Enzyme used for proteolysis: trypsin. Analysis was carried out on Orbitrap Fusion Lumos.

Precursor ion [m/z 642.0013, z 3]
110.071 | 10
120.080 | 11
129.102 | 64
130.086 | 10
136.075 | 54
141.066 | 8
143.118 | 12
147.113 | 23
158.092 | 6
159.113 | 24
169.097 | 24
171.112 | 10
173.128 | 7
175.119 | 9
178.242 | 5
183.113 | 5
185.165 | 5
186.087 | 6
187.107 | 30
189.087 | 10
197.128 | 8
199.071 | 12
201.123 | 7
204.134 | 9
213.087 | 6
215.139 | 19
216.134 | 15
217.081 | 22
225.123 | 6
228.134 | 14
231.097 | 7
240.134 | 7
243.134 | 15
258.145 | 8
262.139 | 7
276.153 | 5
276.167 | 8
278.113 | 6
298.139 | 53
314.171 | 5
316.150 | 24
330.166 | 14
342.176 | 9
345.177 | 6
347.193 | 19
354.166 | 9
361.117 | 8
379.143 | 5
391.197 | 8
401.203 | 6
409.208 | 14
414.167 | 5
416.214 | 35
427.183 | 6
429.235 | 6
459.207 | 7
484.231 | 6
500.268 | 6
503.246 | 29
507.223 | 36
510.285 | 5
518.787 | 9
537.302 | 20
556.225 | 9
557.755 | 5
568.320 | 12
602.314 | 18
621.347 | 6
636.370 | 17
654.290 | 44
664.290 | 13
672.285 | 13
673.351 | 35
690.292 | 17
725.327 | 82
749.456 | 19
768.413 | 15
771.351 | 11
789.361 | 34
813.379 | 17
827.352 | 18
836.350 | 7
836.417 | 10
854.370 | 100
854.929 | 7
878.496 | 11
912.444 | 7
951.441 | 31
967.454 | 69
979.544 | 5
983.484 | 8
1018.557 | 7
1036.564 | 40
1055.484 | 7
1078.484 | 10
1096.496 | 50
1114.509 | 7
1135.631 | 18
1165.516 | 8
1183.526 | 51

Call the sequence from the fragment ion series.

Precursor at m/z 642.0013 and 3+, hence neutral mass 1922.982 Da.

y ladder from the C-terminus, baseline water + proton = 19.018:
y1 147.113: +128.095 = K
y2 262.139: +115.026 = D
y3 409.208: +147.069 = F
y4 537.302: +128.094 = K
y5 636.370: +99.068 = V
y6 749.456: +113.086 = L/I
y7 878.496: +129.040 = E
y8 979.544: +101.048 = T
y9 1036.564: +57.020 = G
y10 1135.631: +99.067 = V
Last y ion to MH+: 788.36 = a gap of unknown composition

b fragments, read from the N-terminus, starting with one proton (1.007):
b2 216.134: +215.127 = tentatively K + S, order unknown
b3 345.177: +129.043 = E
b(n) 690.292: +345.115 = a gap of unknown composition
b(n) 789.361: +99.069 = V

So far the sequence reads {215.127}E{345.115}VVGTELVKFDK, with masses in place of the unread parts. Leu and Ile weigh the same, so both are written L.

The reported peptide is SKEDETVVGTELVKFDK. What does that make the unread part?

215.127 Da is SK, whose residues add up to 215.127.
345.115 Da is DET, whose residues add up to 345.117.
Calculated mass 1922.984 Da; observed 1922.982 Da.

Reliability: almost certain
Fragment assignments: F immonium at 120.080, y1-H2O at 129.102, y1-NH3 at 130.086, y1 at 147.113, b2 at 216.134, y2 at 262.139, b3 at 345.177, y3-H2O at 391.197, y3 at 409.208, y9^2+ at 518.787, y4 at 537.302, y10^2+ at 568.320, y5 at 636.370, b6-H2O at 672.285, b6 at 690.292, y6 at 749.456, b7-H2O at 771.351, b7 at 789.361, y15^2+ at 854.929, y7 at 878.496, y8 at 979.544, y9-H2O at 1018.557, y9 at 1036.564, y10 at 1135.631
Looks chimeric with: VSELEAFC[Carbamidomethyl]AEK, charge 2, m/z 641.80; its peaks: b2 at 187.107, y2 at 276.153, b3 at 316.150, y3 at 347.193, b4 at 429.235, y4 at 507.223, y5 at 654.290, y6 at 725.327, y7 at 854.370, y8 at 967.454, y9 at 1096.496, y10 at 1183.526